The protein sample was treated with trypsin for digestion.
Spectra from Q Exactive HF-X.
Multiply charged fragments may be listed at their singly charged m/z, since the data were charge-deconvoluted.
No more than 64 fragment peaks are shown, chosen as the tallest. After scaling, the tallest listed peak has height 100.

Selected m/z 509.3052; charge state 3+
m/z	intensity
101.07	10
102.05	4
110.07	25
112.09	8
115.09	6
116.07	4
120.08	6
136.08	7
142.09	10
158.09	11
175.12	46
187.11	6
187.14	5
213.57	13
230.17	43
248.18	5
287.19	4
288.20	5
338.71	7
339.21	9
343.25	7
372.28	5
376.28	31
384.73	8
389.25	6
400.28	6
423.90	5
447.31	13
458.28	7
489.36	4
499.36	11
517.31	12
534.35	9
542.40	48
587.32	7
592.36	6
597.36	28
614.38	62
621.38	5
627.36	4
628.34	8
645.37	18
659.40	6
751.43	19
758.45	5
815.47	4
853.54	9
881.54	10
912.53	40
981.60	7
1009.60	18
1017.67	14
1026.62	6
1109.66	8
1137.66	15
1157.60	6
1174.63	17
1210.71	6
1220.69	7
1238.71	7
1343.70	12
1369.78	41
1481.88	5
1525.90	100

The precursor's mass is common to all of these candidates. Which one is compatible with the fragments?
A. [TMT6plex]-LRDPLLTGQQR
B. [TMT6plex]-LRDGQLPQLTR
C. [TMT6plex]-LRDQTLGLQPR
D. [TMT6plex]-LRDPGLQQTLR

D; [TMT6plex]-LRDPGLQQTLR. For the b and y ions, the match counts are 6 for A, 9 for B, 5 for C and 16 for D.

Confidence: very high, 99%
Identified fragments:
immonium Q: 101.07
immonium R-NH3: 112.09
y1-NH3: 158.09
y1: 175.12
intact tag: 230.17
y2: 288.20
b1: 343.25
b5++: 384.73
y3: 389.25
b2: 499.36
y4: 517.31
b3-NH3: 597.36
b3: 614.38
y5-H2O: 627.36
y5-NH3: 628.34
y5: 645.37
b5-NH3: 751.43
y6: 758.45
y7: 815.47
a6: 853.54
b6: 881.54
y8: 912.53
a7: 981.60
b7: 1009.60
a8: 1109.66
b8: 1137.66
a9: 1210.71
b9-H2O: 1220.69
b9: 1238.71
precursor: 1525.90